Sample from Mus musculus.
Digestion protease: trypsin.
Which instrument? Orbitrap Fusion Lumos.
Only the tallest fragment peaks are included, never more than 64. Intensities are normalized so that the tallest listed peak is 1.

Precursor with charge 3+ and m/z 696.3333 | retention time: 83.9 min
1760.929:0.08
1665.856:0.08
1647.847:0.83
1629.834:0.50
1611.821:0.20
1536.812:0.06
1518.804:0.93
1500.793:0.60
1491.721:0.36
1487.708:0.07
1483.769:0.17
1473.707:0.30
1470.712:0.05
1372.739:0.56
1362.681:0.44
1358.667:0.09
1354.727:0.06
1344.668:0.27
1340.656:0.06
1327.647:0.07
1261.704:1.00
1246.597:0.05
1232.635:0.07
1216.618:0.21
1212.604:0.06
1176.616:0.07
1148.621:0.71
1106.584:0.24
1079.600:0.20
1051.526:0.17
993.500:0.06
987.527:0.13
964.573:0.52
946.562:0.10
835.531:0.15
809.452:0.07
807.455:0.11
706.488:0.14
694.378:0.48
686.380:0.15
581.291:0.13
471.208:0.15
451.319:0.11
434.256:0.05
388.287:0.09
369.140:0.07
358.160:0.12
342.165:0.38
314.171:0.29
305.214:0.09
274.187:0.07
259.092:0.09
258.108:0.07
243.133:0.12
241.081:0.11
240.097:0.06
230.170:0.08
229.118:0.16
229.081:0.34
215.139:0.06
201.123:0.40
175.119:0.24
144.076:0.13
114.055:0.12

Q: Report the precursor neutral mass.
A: 2085.978 Da, calculated as (m/z − 1.00728) × 3.

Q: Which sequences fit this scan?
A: [+42.0106]-ADLEEQLS[+79.9663]DEEK[+304.2071]VR (very strong)

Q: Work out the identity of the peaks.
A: y1 (175.12); y2 (274.19); y3 (706.49); y4 (835.53); y5 (964.57); y6 (1079.60); y7 (1246.60); b1 (114.06); b2 (229.08); b3 (342.17); b4 (471.21); y5-H2O (946.56); y7-H3PO4 (1148.62); y8-H3PO4 (1261.70); y9-NH3 (1470.71); y10-H3PO4 (1518.80); y11-H3PO4 (1647.85); y12-H3PO4 (1760.93); a3 (314.17); internal DL-CO (201.12); internal LE-CO (215.14); internal DL (229.12); internal EQ-H2O (240.10); internal EE-H2O (241.08); internal LE (243.13); internal EQ (258.11); internal EE (259.09); internal DLE (358.16); intact tag (305.21)